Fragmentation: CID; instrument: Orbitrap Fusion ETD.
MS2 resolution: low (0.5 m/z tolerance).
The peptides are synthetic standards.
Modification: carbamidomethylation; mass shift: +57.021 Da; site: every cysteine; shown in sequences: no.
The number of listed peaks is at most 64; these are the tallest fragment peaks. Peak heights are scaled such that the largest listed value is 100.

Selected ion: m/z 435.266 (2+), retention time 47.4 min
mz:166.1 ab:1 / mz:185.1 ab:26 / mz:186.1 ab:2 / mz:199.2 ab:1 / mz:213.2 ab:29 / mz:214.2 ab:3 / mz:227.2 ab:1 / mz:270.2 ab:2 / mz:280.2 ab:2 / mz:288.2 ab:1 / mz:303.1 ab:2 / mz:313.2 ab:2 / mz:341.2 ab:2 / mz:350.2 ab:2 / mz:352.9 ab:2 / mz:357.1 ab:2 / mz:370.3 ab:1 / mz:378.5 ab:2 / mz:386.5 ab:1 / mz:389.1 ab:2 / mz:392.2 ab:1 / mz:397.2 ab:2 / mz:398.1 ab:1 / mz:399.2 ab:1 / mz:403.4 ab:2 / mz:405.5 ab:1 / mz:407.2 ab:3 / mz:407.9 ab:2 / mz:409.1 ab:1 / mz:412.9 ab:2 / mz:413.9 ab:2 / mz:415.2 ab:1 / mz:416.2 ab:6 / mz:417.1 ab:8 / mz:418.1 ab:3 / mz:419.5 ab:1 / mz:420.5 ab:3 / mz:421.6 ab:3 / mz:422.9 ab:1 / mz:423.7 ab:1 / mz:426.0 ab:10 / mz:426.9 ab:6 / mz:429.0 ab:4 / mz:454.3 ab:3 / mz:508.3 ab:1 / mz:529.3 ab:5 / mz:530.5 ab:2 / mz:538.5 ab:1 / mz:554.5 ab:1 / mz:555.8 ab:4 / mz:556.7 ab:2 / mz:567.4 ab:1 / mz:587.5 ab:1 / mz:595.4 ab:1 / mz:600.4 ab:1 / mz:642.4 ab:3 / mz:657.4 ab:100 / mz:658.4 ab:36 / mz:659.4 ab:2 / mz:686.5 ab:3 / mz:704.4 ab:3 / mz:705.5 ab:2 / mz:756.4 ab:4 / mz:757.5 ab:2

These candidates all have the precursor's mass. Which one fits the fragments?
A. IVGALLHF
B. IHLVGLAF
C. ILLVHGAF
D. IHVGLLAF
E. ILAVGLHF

It is A, IVGALLHF. b and y ions with a match: 15 for A, 7 for B, 8 for C, 7 for D and 11 for E.

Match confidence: 0.99
Labelled peaks: 185.1 is a2 | 213.2 is b2 | 341.2 is b4 | 416.2 is y3 | 426.0 is parent-H2O++ | 454.3 is b5 | 529.3 is y4 | 530.5 is y4 iso1 | 657.4 is y6 | 658.4 is y6 iso1 | 686.5 is b7-H2O | 704.4 is b7 | 705.5 is b7 iso1 | 756.4 is y7 | 757.5 is y7 iso1